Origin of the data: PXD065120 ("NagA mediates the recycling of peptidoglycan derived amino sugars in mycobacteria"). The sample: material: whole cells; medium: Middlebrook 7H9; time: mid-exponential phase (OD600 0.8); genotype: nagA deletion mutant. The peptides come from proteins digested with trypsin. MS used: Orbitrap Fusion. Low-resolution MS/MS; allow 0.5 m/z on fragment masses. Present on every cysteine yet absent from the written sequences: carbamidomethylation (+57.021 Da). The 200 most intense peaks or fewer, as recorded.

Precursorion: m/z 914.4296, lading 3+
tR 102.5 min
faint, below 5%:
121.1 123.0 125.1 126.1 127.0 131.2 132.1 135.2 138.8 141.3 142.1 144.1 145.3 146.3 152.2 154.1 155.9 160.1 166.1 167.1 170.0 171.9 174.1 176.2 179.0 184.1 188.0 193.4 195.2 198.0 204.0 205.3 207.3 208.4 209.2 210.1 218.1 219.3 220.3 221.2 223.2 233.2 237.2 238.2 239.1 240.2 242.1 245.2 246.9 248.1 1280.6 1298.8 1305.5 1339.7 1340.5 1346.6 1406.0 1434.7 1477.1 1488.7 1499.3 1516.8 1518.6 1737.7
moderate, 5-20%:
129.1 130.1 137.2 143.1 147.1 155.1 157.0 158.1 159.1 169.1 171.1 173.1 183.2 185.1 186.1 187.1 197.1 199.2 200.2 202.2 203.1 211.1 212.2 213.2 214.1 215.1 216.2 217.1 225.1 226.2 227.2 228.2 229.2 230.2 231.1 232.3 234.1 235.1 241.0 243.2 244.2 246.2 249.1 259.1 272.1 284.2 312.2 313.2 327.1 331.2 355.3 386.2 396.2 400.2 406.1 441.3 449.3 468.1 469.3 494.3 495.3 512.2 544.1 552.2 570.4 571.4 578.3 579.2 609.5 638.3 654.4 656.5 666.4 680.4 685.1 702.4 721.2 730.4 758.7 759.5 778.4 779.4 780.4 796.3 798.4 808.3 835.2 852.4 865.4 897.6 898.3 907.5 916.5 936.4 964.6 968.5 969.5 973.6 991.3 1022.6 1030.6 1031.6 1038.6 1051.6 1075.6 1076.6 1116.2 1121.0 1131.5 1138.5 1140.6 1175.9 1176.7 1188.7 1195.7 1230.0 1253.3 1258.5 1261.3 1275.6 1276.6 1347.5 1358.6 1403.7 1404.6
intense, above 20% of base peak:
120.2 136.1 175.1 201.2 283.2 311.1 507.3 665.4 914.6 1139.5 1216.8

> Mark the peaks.
175.1	y(1) +R
232.3	y(2) +G
331.2	y(3) +V
494.3	y(4) +Y
680.4	y(5) +W
808.3	y(7) +GA
936.4	y(8) +Q
1051.6	y(9) +D
1138.5	y(10) +S
1275.6	y(11) +H
638.3	y(11)^2+
1346.6	y(12) +A
1403.7	y(13) +G
702.4	y(13)^2+
1516.8	y(14) +L
916.5	y(16)^2+ +EW
1030.6	y(18)^2+ +DL
311.1	b(2) +FY
512.2	b(4) +SN
552.2	b(5)-NH3
283.2	a(2)
136.1	imm(Y)
159.1	imm(W)
1404.6	y(13) isotope

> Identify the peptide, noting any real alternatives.
1. FYSNGLDLEWLGAHSDQGAWYVGR, 99%

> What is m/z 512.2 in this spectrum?
What appears at m/z 512.2 is b(4), namely the first 4 residues (FYSN), charge 1+.

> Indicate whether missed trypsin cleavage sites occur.
Zero.

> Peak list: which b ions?
b2 and b4.

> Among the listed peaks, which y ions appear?
y1, y2, y3, y4, y5, y7, y8, y9, y10, y11, y12, y13, y14, y16 and y18.